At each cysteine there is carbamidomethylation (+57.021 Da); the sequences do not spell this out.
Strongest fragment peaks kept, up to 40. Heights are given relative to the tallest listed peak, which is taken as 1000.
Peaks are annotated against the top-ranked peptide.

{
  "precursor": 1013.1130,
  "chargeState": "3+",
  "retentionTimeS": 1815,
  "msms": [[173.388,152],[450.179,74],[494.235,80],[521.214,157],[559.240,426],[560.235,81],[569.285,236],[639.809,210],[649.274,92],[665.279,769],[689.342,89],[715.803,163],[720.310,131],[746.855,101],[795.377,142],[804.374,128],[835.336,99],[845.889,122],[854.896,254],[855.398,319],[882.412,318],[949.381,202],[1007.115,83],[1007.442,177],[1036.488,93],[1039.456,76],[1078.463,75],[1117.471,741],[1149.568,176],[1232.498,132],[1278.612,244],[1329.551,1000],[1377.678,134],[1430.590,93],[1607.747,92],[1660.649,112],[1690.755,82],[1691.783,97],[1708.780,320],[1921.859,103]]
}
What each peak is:
ion	m/z
y3 +CDR	450.179
y4 +A	521.214
y5 +Q	649.274
y6 +A	720.310
y7 +D	835.336
y8 +N	949.381
y10 +PA	1117.471
y10++	559.240
y11 +D	1232.498
y12 +P	1329.551
y12++	665.279
y13 +T	1430.590
y13++	715.803
y15 +DD	1660.649
y20++	1078.463
b5	569.285
b7 +PE	795.377
b8 +S	882.412
b10 +PG	1036.488
b11 +L	1149.568
b12 +E	1278.612
b12++	639.809
b13 +V	1377.678
b13++	689.342
b14++ +D	746.855
b15 +D	1607.747
b15++	804.374
b16 +T	1708.780
b16++	854.896
b16-H2O++	845.889
prec-H2O+++	1007.115
prec-NH3+++	1007.442
b16++ iso1	855.398
Putative peptide: VGFHQPESPGLEVDDTPDPANDAQACDR, very strong, 99%
PTMs: only the fixed ones; Elemental formula: C126H189N37O49S; Monoisotopic mass: 3036.3156 Da; Error: +0.5 ppm; Backbone bonds with an ion: 18 of 27; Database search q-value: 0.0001; Precursor neutral mass: 3036.317 Da; Order not fixed by the main ion series: V1-Q5, P6-E7, P9-G10, P19-A20, C26-R28

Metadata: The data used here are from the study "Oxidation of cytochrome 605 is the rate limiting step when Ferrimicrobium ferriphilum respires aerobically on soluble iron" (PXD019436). Source species: Ferrimicrobium acidiphilum DSM 19497. Sample details: run type: fraction series; strain: DSM 19497; material: cells; fraction: basic reverse phase fraction 04. The sample was digested using trypsin. Setup: Orbitrap Fusion, HCD.